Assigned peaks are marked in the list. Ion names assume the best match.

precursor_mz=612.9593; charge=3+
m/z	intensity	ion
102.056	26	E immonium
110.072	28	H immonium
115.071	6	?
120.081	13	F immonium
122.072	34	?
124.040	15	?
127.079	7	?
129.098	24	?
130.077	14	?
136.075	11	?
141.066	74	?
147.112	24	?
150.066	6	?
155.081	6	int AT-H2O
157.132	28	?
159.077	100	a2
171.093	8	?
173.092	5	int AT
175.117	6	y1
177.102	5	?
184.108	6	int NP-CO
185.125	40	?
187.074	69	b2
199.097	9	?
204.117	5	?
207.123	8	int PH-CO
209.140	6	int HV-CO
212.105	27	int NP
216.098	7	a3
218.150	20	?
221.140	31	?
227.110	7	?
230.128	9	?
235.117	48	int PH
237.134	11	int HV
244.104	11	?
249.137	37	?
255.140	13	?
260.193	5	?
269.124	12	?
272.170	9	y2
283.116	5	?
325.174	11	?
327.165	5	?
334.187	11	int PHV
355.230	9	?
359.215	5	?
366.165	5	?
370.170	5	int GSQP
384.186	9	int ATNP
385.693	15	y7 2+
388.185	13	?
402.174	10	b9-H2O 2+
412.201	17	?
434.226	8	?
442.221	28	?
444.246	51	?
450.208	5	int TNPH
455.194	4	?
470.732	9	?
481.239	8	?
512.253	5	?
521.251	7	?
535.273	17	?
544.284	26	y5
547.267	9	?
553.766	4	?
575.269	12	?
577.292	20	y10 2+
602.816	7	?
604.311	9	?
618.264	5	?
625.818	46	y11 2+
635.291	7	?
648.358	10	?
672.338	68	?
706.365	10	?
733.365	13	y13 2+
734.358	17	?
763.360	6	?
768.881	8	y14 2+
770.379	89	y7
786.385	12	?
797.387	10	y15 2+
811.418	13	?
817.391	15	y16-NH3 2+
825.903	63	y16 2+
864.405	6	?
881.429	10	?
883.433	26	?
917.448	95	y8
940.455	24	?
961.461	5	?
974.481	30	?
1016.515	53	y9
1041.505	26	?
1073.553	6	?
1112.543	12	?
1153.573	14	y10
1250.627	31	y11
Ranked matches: {"GEGGATNPHVFPEGSQPR": "99%"}
Chemical formula: C78H117N25O27
Share of listed intensity explained: 48%
Bonds covered: 12 of 17
Source protein: ubiquitinyl hydrolase 1 (OTUB1, A0A8V0X5G9)
Location: 310-327
Taxon: Gallus gallus
Observed mass: 1835.856 Da
Order taken from the database: G1-E2, T6-N7, P12-E13, G14-Q16
Likely co-fragmented peptide: IATGPNPMPEAK [z=2] - y1 147.112, y2 218.150, y4 444.246, y6 672.338, y7 786.385, y8 883.433, y9 940.455, y10 1041.505, y11 1112.543

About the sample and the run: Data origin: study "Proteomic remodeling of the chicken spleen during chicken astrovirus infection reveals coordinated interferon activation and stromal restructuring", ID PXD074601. Taxon: Gallus gallus. Recorded for this sample: strain: specific-pathogen-free White Leghorn; material: spleen; time: 4 days post-infection. The proteins underwent trypsin digestion. The spectra were recorded on Q Exactive.